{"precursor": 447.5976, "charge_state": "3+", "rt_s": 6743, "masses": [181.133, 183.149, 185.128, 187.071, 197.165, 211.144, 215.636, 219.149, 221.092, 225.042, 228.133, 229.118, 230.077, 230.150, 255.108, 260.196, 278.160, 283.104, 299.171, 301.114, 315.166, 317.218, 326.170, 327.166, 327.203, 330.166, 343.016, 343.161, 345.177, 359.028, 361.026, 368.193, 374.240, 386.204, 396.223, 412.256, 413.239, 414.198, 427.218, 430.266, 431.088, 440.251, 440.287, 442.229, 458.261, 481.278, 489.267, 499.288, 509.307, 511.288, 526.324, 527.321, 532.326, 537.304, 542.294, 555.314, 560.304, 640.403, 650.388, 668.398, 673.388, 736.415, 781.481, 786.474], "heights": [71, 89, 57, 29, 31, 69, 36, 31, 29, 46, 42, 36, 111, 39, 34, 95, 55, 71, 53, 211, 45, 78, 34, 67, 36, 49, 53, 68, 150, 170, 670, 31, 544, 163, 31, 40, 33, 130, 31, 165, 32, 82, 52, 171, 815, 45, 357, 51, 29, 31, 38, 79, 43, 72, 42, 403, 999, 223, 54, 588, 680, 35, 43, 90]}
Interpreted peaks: y2 +IK = 260.196; y3 +G = 317.218; y4 +G = 374.240; y5 +D = 489.267; y6 +A = 560.304; y7 +I = 673.388; y8 +L = 786.474; b2 +KT = 230.150; b3 +D = 345.177; b4 +I = 458.261; b5 +P = 555.314; b5++ = 278.160; b6 +L = 668.398; b7 +I = 781.481; y6-H2O = 542.294; b3-H2O = 327.166; b4-H2O = 440.251; b5-H2O = 537.304; b6-H2O = 650.388; a4 = 430.266; a5 = 527.321; a6 = 640.403; internal IP-CO = 183.149; internal IA = 185.128; internal AD = 187.071; internal IP = 211.144; internal GGI = 228.133; internal DI = 229.118; internal DGG = 230.077; internal ADGG = 301.114; internal DIP = 326.170; internal TDI = 330.166; internal DGGI = 343.161; internal LIAD = 413.239; internal TDIP = 427.218
Leading candidate: KTDIPLIADGGIK (secure, 99%)
Modified residues: none | Precursor mass error: -0.1 ppm | Explained intensity: 74% | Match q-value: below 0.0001 | Source protein: Inosine-5'-monophosphate dehydrogenase (guaB, Q8KCW4) | Protein positions: 333-345 | Precursor neutral mass: 1339.771 Da | Stretches of unproven order: K1-T2, I12-K13

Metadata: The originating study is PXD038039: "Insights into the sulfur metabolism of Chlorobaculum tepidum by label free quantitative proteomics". Sample: Chlorobaculum tepidum TLS. Experimental condition: material: whole cell lysate; time: 40 hours post incubation. The protein sample was treated with trypsin for digestion. The fragmentation method was HCD.